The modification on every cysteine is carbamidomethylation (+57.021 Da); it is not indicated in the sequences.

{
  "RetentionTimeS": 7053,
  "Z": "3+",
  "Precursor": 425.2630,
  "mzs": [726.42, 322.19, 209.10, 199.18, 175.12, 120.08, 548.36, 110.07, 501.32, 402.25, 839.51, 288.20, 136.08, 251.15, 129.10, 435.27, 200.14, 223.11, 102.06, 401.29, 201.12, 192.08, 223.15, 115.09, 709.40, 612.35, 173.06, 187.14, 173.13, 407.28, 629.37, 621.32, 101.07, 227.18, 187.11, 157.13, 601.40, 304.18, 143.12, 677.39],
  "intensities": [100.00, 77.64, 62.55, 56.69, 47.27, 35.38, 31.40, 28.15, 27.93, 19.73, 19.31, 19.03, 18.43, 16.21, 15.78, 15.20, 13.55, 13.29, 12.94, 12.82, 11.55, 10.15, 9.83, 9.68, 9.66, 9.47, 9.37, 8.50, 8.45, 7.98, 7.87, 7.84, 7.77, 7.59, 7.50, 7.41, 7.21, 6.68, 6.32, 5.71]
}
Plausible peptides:
#1 LIAHLPQVNLR, probability 99%
Modifications: none | Formula: C58H100N18O14 | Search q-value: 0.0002 | Observed mass: 1272.767 Da | Order not fixed by the main ion series: A3-H4
Peak identities:
101.07 Q immonium
110.07 H immonium
175.12 y1
199.18 a2
209.10 int. AH
223.15 int. HL-CO
227.18 b2
251.15 int. HL
288.20 y2
322.19 int. IAH
402.25 y3
407.28 a4
435.27 b4
501.32 y4
548.36 b5
612.35 y5-NH3
629.37 y5
709.40 y6-NH3
726.42 y6
839.51 y7

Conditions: The sample is from Phormidium sp. OSCR. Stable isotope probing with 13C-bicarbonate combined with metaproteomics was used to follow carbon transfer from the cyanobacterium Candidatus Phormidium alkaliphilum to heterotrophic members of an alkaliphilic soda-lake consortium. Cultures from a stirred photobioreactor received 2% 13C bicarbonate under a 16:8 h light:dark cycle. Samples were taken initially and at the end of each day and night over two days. Sample details: material: cell pellet; treatment: 13C-bicarbonate (2% 13C); setting: stirred photobioreactor, 16:8 h light:dark. Proteolytic enzyme: trypsin. Tandem mass spectra were obtained on Q Exactive by means of HCD fragmentation.